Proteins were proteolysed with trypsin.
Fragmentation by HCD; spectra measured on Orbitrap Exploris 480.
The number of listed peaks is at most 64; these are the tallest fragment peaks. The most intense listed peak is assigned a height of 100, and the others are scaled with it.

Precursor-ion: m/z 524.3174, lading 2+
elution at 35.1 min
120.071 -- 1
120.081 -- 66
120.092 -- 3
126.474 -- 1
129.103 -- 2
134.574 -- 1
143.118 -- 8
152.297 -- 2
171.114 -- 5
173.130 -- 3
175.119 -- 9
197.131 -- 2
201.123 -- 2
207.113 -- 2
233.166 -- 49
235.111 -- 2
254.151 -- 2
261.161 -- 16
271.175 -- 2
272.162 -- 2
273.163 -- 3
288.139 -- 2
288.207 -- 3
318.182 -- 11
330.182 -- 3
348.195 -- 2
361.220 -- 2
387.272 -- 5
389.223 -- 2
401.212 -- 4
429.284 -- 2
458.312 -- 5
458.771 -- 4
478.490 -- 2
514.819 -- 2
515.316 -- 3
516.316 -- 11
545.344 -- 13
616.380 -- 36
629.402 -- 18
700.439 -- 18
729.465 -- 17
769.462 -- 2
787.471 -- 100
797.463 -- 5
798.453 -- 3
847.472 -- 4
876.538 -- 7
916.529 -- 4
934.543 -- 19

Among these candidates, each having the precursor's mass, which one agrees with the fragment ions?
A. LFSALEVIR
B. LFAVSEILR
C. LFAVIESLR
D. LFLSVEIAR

A, peptide LFSALEVIR.

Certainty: high, 99%
Peak identities:
imm. F 120.081
y1 175.119
int. FS-CO 207.113
a2 233.166
int. FS 235.111
int. SAL-H2O 254.151
b2 261.161
y2-NH3 271.175
int. SAL 272.162
y2 288.207
b3-H2O 330.182
b3 348.195
y3 387.272
y8-H2O^2+ 458.771
prec-H2O^2+ 515.316
y4 516.316
y5 629.402
y6 700.439
y7-H2O 769.462
y7 787.471
y8-H2O 916.529
y8 934.543